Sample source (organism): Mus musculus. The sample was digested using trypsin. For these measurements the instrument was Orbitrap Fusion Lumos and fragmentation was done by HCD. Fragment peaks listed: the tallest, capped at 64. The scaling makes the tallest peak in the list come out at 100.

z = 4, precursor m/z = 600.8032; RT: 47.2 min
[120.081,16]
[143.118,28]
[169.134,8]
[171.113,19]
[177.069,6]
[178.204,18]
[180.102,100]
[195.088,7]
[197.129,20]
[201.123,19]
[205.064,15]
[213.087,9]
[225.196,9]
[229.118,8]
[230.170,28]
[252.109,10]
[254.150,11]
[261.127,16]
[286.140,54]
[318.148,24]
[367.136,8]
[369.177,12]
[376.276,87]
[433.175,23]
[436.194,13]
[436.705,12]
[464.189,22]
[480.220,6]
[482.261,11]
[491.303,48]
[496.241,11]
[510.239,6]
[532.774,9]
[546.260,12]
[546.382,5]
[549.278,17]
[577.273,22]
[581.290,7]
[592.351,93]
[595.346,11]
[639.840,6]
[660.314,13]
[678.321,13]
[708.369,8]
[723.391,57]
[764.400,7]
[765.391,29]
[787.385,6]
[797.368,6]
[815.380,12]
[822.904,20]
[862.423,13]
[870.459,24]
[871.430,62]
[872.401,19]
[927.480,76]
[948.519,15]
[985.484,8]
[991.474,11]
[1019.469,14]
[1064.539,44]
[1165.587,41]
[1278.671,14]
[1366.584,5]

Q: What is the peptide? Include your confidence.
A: IM[+15.9949]GLDLPDGGHLTHGFMTDK[+229.1629] (99%)

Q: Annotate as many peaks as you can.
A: Imm-F = 120.081; internal GL-28 = 143.118; internal GL = 171.113; internal M[+15.9949]G-28 = 177.069; internal GH = 195.088; b2-64 = 197.129; internal LD-28 = 201.123; internal M[+15.9949]G = 205.064; internal PD = 213.087; internal LD = 229.118; whole tag = 230.170; internal GGH = 252.109; b3-64 = 254.150; b2 = 261.127; internal GLD = 286.140; b3 = 318.148; internal DGGH = 367.136; y1 = 376.276; internal M[+15.9949]GLD = 433.175; internal PDGGH = 464.189; b5-64 = 482.261; y2 = 491.303; y7(2+) = 532.774; b5 = 546.260; internal PDGGHL = 577.273; y14(3+) = 581.290; y3 = 592.351; b6-64 = 595.346; y9(2+) = 639.840; y10(2+) = 708.369; y4 = 723.391; y12(2+) = 765.391; y13(2+) = 822.904; y14-18(2+) = 862.423; y5 = 870.459; b8 = 871.430; y6 = 927.480; y7 = 1064.539; y8 = 1165.587; y9 = 1278.671

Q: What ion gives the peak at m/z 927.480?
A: The ion y6 accounts for m/z 927.480: the last 6 residues (GFMTDK), charge 1+.

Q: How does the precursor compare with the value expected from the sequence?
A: Error +0.9 ppm vs. calculated m/z 600.8027.